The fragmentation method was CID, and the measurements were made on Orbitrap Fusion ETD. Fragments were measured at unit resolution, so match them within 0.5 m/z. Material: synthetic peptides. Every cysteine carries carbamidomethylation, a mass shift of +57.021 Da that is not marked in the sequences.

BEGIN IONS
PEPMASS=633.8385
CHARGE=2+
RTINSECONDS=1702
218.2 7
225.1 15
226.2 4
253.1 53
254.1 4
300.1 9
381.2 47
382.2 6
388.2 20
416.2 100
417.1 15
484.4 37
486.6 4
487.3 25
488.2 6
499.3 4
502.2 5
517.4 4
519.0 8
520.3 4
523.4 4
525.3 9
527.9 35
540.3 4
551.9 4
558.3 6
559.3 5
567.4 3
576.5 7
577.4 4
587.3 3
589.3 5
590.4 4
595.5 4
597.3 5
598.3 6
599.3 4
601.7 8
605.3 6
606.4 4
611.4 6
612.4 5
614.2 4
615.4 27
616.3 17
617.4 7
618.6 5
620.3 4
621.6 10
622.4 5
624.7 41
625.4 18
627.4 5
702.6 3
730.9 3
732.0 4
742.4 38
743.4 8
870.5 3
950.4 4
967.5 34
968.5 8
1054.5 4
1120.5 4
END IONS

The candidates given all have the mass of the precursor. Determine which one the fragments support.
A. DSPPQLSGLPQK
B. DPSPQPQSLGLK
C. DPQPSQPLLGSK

Candidate B.

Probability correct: 99%
Annotated peaks:
300.1 b3
484.4 y9²⁺
499.3 y5-H2O
517.4 y5
525.3 b5
527.9 y10²⁺
576.5 y11²⁺
605.3 b6-NH3
624.7 parent-H2O²⁺
627.4 y6-H2O
742.4 y7
743.4 y7 13C
870.5 y8
967.5 y9
968.5 y9 13C
1054.5 y10
1120.5 b11